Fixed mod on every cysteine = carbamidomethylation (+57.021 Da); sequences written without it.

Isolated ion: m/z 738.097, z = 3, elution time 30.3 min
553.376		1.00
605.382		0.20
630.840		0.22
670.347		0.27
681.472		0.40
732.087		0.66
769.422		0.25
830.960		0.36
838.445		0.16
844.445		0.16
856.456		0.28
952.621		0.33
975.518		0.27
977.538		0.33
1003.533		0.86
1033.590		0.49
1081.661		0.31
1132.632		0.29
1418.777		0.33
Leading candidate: SPSRIEVSFKEGTLKPPVIK
Match confidence: highly likely
Formula: C101H170N26O29
Monoisotopic mass: 2211.2627 Da
Intensity explained: 76%
Bond coverage: 9 of 19
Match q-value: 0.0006
Organism: Arabidopsis thaliana
Observed mass: 2211.269 Da
Stretches of unproven order: S1-E6, G12-L14, P16-I19
Marked peaks: y(5) (553.376), y(11)++ (605.382), b(11)++ (630.840), b(6) (670.347), y(6) (681.472), parent-H2O+++ (732.087), b(7) (769.422), b(8)-H2O (838.445), b(8) (856.456), y(9) (952.621), b(9) (1003.533), b(19)++ (1033.590), y(10) (1081.661)

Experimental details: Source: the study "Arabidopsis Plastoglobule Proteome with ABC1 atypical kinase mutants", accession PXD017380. This sample is of Arabidopsis thaliana origin. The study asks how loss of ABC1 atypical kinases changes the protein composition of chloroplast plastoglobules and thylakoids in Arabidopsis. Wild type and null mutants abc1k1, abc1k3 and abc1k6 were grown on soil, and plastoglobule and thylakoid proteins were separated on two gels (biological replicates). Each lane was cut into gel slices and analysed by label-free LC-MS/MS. The sample: strain: Col-0; time: 2.5 weeks growth; medium: soil, 16 hour photoperiod. Proteins were subjected to digestion with trypsin. Spectrometer: Q Exactive.